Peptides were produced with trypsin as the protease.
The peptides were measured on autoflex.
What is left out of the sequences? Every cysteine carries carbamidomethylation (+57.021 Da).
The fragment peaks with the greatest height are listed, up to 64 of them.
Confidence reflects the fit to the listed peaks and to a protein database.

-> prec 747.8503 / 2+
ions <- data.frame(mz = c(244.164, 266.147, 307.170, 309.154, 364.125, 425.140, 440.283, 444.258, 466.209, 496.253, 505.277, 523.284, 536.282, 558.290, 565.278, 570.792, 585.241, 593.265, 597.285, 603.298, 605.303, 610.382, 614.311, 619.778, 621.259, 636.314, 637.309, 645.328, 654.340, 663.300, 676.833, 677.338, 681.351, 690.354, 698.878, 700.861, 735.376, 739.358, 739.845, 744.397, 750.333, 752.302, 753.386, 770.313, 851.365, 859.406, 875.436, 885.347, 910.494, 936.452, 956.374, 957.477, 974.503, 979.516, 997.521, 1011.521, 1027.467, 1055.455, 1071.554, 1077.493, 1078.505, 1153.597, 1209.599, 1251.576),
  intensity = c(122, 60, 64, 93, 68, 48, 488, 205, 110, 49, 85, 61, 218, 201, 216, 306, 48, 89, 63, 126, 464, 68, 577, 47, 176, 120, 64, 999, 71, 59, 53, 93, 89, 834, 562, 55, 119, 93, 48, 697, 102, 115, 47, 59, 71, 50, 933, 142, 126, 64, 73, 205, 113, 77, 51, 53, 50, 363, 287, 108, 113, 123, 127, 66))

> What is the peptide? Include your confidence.
AAFKS(+79.97)GQDAVPVPK
Assignment confidence: 90%
Not ruled out: -

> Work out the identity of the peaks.
y2 at 244.164; y4 at 440.283; y6 at 610.382; y9 at 910.494; y10 at 1077.493; y11²⁺ at 603.298; y12²⁺ at 676.833; b5 at 585.241; b7 at 770.313; b8 at 885.347; b9 at 956.374; b10 at 1055.455; b12 at 1251.576; y10-H3PO4 at 979.516; b7-H2O at 752.302; b10-H3PO4 at 957.477; b12-H3PO4 at 1153.597; p-H3PO4²⁺ at 698.878; p-NH3²⁺ at 739.358; y10 iso1 at 1078.505